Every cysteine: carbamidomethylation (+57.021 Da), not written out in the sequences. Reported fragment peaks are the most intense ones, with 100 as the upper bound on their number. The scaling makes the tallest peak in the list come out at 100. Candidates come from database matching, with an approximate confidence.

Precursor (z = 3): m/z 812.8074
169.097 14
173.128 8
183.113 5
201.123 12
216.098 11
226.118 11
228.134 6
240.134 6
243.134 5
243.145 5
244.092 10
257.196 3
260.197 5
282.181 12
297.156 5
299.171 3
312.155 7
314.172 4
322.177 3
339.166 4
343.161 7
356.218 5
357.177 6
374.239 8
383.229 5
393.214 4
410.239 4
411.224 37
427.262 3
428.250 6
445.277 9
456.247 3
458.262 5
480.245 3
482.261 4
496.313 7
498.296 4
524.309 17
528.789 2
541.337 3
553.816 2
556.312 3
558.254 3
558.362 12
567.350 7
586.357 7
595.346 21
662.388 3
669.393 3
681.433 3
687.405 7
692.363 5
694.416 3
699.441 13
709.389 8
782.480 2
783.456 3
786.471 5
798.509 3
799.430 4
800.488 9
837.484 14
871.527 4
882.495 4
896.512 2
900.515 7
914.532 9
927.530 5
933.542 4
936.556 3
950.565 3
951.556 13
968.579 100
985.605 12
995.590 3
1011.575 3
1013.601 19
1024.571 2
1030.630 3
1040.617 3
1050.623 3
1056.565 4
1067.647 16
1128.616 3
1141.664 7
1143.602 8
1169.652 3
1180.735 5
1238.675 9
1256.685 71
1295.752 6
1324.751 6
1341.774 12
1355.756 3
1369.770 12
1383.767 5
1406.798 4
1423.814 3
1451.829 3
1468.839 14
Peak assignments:
260.197: y2 +KL
374.239: y3 +N
445.277: y4 +A
558.362: y5 +L
687.405: y6 +E
800.488: y7 +L
871.527: y8 +A
968.579: y9 +P
1067.647: y10 +V
1180.735: y11 +I
1295.752: y12 +D
1423.814: y13 +Q
201.123: b2 +LS
458.262: b4 +EK
586.357: b5 +K
699.441: b6 +I
786.471: b7 +S
914.532: b8 +Q
1013.601: b9 +V
1141.664: b10 +Q
1256.685: b11 +D
1369.770: b12 +I
1468.839: b13 +V
783.456: b14++ +P
428.250: y4-NH3
541.337: y5-NH3
669.393: y6-H2O
782.480: y7-H2O
427.262: y8-H2O++
950.565: y9-H2O
951.556: y9-NH3
1050.623: y10-NH3
1406.798: y13-NH3
183.113: b2-H2O
312.155: b3-H2O
681.433: b6-H2O
896.512: b8-H2O
995.590: b9-H2O
498.296: b9-H2O++
1238.675: b11-H2O
173.128: a2
985.605: a9
1341.774: a12
169.097: int PA
216.098: int SQ
228.134: int QV
243.134: int LE
243.145: int NK
244.092: int QD
257.196: int KK
282.181: int PAL
299.171: int LAN
314.172: int ALE
343.161: int VQD
356.218: int LEL
357.177: int QDI
411.224: int PALE
456.247: int VQDI
524.309: int PALEL
595.346: int PALELA
Interpretation: LSEKKISQVQDIVPALELANKL
Assignment confidence: secure
Precursor mass error: +0.2 ppm; Cleavages seen: 18 of 21; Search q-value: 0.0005; Order taken from the database: L1-S2, E3-K4, K21-L22

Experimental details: Taxonomy: Caenorhabditis elegans. Sample details: strain: syp-4::ha(ie29); gfp::cosa-1(meIs8); genotype: HA-tagged SYP-4, GFP-tagged COSA-1; material: meiotic nuclei from germline; time: young adult (48 hours after L1); medium: peptone-enriched nematode growth medium with E. coli OP50; treatment: bait: anti-HA antibody (SYP-4::HA); extract: anti-HA immunoprecipitation, in-gel digestion. The protein sample was treated with chymotrypsin for digestion.